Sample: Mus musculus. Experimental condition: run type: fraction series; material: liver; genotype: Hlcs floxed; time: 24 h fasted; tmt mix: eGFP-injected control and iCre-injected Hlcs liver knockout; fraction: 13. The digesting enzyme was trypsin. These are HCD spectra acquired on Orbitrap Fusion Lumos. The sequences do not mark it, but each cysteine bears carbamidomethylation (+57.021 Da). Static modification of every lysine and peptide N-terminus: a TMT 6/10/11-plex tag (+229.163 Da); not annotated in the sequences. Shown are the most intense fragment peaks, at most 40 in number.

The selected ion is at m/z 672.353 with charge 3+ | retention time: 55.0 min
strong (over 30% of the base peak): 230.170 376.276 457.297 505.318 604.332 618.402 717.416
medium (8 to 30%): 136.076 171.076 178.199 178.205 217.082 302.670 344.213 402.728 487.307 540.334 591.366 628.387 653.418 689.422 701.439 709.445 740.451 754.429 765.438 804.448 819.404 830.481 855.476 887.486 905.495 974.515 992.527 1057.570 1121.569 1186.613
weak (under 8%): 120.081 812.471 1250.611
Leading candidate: NLM(ox)LSTSEEM(ox)IEK - firm
Intensity explained: 80%; Species: Mus musculus
Annotation: y1 +K 376.276 | y2 +E 505.318 | y3 +I 618.402 | y4 +M(ox) 765.438 | b1 +N 344.213 | b2 +L 457.297 | b3 +M(ox) 604.332 | b4 +L 717.416 | b5 +S 804.448 | b6 +T 905.495 | b7 +S 992.527 | b8 +E 1121.569 | b9 +E 1250.611 | y2-H2O 487.307 | y4-CH4SO 701.439 | y5-CH4SO 830.481 | b3-CH4SO 540.334 | b4-CH4SO 653.418 | b5-CH4SO 740.451 | b6-H2O 887.486 | b7-H2O 974.515 | b8-CH4SO 1057.570 | b9-CH4SO 1186.613 | a4 689.422 | internal SE 217.082 | cleaved tag 230.170